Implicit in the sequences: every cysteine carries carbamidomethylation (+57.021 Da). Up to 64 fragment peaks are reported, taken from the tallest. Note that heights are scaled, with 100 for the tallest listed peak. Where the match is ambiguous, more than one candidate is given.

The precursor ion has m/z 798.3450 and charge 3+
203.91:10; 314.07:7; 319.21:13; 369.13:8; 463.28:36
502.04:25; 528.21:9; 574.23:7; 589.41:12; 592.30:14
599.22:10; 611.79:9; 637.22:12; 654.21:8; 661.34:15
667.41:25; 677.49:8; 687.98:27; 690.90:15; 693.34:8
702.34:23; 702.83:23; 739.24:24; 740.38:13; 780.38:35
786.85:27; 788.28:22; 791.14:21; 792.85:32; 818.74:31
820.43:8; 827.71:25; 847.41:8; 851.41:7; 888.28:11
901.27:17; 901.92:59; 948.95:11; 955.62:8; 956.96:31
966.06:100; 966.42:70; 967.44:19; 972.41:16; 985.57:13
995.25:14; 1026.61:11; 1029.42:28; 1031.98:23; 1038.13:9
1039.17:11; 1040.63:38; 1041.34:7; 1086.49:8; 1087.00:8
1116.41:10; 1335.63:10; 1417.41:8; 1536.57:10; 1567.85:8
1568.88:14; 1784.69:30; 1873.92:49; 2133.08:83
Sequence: EMAMGADNGIHLLDDAFEGSDGK, 99%
Modified residues: none; Monoisotopic mass: 2392.0311 Da; Share of listed intensity explained: 42%; Bonds covered: 9 of 22; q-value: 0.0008; Species: Desulfonema magnum; Observed mass: 2392.013 Da
Identified fragments: y3 319.21, y4 2+ 203.91, y6 592.30, y10 1040.63, y13 2+ 702.34, y18 1873.92, y21 2133.08, b8 820.43, b13 2+ 677.49, b16 2+ 827.71, b20 2+ 1038.13, y6-H2O 574.23, y13-H2O 2+ 693.34, b3-H2O 314.07, b10-H2O 972.41, b12-H2O 2+ 611.79, b13-H2O 1335.63, b19-H2O 2+ 985.57, b21-H2O 2+ 1086.49, y5 or b4 463.28, b18-H2O 2+ or y19-H2O 2+ 956.96, y19 2+ or b18 2+ 966.06, b20-H2O 2+ or b20-NH3 2+ 1029.42

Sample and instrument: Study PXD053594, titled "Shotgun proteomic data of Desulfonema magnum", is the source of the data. The sample is from Desulfonema magnum str. Montpellier. Sample conditions: material: cells; medium: butyrate; extract: whole-cell lysate, in-solution tryptic digest (shotgun). The proteins underwent trypsin digestion. Mass spectrometer: Bruker Daltonics amaZon series. Low-resolution MS/MS; allow 0.5 m/z on fragment masses.